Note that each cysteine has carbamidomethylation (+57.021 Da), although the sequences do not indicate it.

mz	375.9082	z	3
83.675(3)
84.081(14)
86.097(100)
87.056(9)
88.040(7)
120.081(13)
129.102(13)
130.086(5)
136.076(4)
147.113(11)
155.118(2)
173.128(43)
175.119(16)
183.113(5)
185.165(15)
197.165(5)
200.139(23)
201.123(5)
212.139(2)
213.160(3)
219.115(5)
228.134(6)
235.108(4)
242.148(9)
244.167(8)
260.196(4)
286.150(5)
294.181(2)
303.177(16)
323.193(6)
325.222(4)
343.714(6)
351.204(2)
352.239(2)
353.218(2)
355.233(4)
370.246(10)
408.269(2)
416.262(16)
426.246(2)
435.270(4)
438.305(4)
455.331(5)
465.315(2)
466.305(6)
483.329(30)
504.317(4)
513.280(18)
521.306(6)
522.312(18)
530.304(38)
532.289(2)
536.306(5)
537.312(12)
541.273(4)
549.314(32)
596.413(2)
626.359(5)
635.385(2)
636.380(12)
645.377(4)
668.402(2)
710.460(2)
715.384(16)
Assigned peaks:
175.119	y(1)
303.177	y(2)
416.262	y(3)
530.304	y(4)
370.246	b(3)
483.329	b(4)
596.413	b(5)
710.460	b(6)
286.150	y(2)-NH3
513.280	y(4)-NH3
626.359	y(5)-NH3
353.218	b(3)-NH3
465.315	b(4)-H2O
466.305	b(4)-NH3
455.331	a(4)
200.139	internal LN-CO
228.134	internal LN
242.148	internal LQ
355.233	internal LQL
84.081	imm K-NH3
86.097	imm L/I
87.056	imm N
What it could be:
- KLQLLNLQR (confidence 99%)
Molecular formula: C50H92N16O13; Theoretical neutral mass: 1124.7030 Da; Precursor error: -0.2 ppm; Observed mass: 1124.703 Da; Order not shown by the fragments: K1-Q3

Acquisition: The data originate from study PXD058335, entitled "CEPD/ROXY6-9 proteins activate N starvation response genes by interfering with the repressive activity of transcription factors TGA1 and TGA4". Organism: Arabidopsis thaliana. Sample details: strain: Col-0; material: root; treatment: biotin 150 µM, 1 h; extract: streptavidin pull-down of biotinylated proteins. Cleavage enzyme: trypsin. MS used: Q Exactive HF. The peak lists were processed by MaxQuant, which moves fragments of known charge to their 1+ m/z.